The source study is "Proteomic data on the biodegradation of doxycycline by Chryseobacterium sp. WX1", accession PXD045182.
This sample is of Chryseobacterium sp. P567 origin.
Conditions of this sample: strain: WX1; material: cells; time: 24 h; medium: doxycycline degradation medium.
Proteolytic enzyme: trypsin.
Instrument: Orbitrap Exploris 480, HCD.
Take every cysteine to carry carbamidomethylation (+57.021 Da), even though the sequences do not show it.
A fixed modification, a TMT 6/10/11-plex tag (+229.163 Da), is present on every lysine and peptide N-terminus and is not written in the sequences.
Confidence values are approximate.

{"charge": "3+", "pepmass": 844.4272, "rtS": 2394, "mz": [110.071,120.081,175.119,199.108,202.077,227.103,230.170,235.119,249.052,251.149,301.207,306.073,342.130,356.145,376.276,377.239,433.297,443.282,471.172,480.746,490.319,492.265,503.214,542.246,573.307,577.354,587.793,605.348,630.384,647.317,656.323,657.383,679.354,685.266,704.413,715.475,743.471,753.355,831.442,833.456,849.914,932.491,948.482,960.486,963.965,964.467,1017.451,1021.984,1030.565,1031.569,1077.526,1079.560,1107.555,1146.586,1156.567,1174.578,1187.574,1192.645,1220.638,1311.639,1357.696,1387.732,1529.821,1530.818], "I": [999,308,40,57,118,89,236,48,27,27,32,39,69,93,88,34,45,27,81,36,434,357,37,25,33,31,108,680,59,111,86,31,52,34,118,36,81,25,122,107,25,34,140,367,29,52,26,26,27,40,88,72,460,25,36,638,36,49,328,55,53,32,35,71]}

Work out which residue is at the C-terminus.
Lysine [K].

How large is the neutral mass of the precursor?
2530.260 Da; that is (m/z − 1.00728) times 3.

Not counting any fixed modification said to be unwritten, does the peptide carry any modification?
None.

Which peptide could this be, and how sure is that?
1. FDIPEEFIHPEDDIDGGK, confident

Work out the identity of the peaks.
376.276: y1; 433.297: y2; 490.319: y3; 833.456: y6; 948.482: y7; 1077.526: y8; 1174.578: y9; 587.793: y9++; 1311.639: y10; 656.323: y10++; 377.239: b1; 492.265: b2; 605.348: b3; 831.442: b5; 960.486: b6; 1107.555: b7; 1220.638: b8; 1357.696: b9; 679.354: b9++; 849.914: b12++; 963.965: b14++; 1156.567: y9-H2O; 647.317: y10-H2O++; 577.354: a3; 932.491: a6; 1079.560: a7; 1192.645: a8; 199.108: internal PE-CO; 227.103: internal PE; 235.119: internal HP; 251.149: internal IH; 342.130: internal PED; 356.145: internal PEE; 503.214: internal PEEF; 685.266: internal PEDDID; 753.355: internal PEEFIH; 110.071: H immonium; 120.081: F immonium; 230.170: tag ion; 964.467: b14++ isotope

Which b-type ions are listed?
b1, b2, b3, b5, b6, b7, b8, b9, b12 and b14.

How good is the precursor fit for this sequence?
The theoretical m/z is 844.4284, which gives an error of -1.4 ppm.

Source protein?
DNA polymerase III subunit alpha (SAMN05421785_104294, A0A1N7NI66, Chryseobacterium gambrini), residues 570 to 587; number of other genes with the same peptide: 1.

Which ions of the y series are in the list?
y1, y2, y3, y6, y7, y8, y9 and y10.